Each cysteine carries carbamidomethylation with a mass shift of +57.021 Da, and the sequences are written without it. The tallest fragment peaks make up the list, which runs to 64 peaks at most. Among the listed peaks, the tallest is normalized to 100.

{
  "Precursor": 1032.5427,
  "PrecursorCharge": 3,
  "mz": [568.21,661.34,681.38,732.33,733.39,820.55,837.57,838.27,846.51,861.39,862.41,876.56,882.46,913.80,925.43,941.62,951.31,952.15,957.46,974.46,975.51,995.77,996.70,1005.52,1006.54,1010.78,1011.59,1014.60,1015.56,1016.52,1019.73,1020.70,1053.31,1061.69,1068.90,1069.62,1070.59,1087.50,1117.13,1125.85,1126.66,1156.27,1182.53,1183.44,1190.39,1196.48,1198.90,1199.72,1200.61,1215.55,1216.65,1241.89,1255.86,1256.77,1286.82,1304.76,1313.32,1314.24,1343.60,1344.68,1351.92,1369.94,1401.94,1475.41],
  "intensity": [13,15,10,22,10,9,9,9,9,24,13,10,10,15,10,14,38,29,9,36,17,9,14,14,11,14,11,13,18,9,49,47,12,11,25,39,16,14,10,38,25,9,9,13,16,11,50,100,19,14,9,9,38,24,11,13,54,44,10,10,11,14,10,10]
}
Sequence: EDLLDIFIVHSVEEIQQLLEAHETFK
Estimated probability: 90%
Chemical formula: C141H219N33O45
Monoisotopic mass: 3094.5863 Da
Matched intensity: 48%
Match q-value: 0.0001
Protein: Alpha-actinin, sarcomeric (CGI_10003110, K1RH58)
Position in protein: 519-544
Taxon: Magallana gigas
Residues whose order the peaks leave open: E1-L3, H10-E14, E23-T24, F25-K26
Fragment ions:
568.21 → b5-H2O
661.34 → y5
681.38 → b6-H2O
732.33 → y6
733.39 → y6 iso1
820.55 → b14^2+
846.51 → b7
861.39 → y7
862.41 → y7 iso1
951.31 → y16^2+ or y24^3+
957.46 → y8-NH3
974.46 → y8
975.51 → y8 iso1
1019.73 → y17^2+
1061.69 → b18^2+
1068.90 → y18^2+
1087.50 → y9
1125.85 → y19^2+
1182.53 → b20^2+
1198.90 → y20^2+
1215.55 → y10
1216.65 → y10 iso1
1255.86 → y21^2+
1286.82 → b22^2+
1313.32 → y22^2+
1343.60 → y11
1344.68 → y11 iso1
1369.94 → y23^2+
1401.94 → b24^2+

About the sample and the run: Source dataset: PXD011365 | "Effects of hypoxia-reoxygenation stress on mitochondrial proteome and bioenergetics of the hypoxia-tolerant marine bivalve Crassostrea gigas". Source species: Magallana gigas. Recorded for this sample: material: gill mitochondria; extract: phosphoprotein-enriched mitochondrial proteins. The protease here was trypsin. Expect fragment mass errors of up to 0.5 m/z.